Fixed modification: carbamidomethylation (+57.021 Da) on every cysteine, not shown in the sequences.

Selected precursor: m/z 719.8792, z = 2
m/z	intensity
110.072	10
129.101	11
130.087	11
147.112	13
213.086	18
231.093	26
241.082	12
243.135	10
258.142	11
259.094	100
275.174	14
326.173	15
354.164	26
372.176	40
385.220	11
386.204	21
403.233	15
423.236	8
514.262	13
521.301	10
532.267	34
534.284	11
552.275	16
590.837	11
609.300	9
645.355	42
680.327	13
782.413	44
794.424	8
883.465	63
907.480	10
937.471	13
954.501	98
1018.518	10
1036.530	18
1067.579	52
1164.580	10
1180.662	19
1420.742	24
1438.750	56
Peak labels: y1 147.112, y2 275.174, y3 403.233, y4 532.267, y5 645.355, y6 782.413, y7 883.465, y8 954.501, y9 1067.579, y10 1180.662, y10 2+ 590.837, b2 259.094, b3 372.176, b8 907.480, b9 1036.530, b10 1164.580, y1-H2O 129.101, y1-NH3 130.087, y2-NH3 258.142, y3-H2O 385.220, y3-NH3 386.204, y4-H2O 514.262, y8-NH3 937.471, b2-H2O 241.082, b3-H2O 354.164, b9-H2O 1018.518, a2 231.093, precursor 1438.750, internal-EL 243.135, internal-LATH 423.236, Imm-H 110.072
Peptide candidates:
  EELLATHLEQQK [99%]
Chemical formula: C62H103N17O22
Bonds covered: 10 of 11
Protein's organism: Cicer arietinum
Measured neutral mass: 1437.744 Da
Order taken from the database: none

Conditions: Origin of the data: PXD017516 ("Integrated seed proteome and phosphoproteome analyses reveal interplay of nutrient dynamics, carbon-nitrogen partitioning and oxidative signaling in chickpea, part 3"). The sample was obtained from Cicer arietinum. Recorded for this sample: material: seed; extract: TiO2 phosphopeptide enrichment. The digesting enzyme was trypsin. Mass spectrometer: TripleTOF 6600.